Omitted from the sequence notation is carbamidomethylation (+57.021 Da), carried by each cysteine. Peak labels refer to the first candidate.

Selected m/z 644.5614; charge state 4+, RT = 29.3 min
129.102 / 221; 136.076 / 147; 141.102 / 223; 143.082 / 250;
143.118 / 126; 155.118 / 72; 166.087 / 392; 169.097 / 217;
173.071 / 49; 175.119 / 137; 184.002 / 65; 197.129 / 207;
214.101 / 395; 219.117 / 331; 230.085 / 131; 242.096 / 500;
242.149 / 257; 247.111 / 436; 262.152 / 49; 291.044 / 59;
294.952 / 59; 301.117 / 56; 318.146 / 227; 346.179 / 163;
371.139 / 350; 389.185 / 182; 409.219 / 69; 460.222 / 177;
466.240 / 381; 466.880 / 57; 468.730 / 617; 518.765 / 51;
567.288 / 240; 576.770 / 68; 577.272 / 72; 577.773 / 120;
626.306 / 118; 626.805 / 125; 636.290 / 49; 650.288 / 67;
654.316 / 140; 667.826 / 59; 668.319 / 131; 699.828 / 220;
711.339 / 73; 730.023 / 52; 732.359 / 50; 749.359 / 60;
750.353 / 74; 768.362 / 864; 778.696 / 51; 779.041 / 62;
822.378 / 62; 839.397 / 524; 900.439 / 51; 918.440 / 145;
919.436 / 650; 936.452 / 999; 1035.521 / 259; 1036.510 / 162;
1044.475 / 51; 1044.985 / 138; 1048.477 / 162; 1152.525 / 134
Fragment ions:
ion	m/z
y10	936.452
y8	768.362
y10 2+	468.730
y9	839.397
VM(ox) internal	247.111
y4	466.240
VM(ox)-CO internal	219.117
y11	1035.521
b3	242.149
b2	143.082
y5	567.288
W(diox)V internal	318.146
PA-CO internal	141.102
PA internal	169.097
VP internal	197.129
b4	389.185
VM(ox)V internal	346.179
Imm-Y	136.076
y10-H2O	918.440
y6	654.316
y1	175.119
y23 4+	626.805
y8-H2O	750.353
y7	711.339
y3	409.219
y9-NH3	822.378
y21 3+	778.696
y2	262.152
Proposed peptide: AAVM(ox)VYDDANKKW(diox)VPAGGSTGFSR (moderate)
Measured neutral mass: 2574.216 Da

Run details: Source organism: Homo sapiens. enzyme=trypsin. Instrument and fragmentation method: Q Exactive, HCD.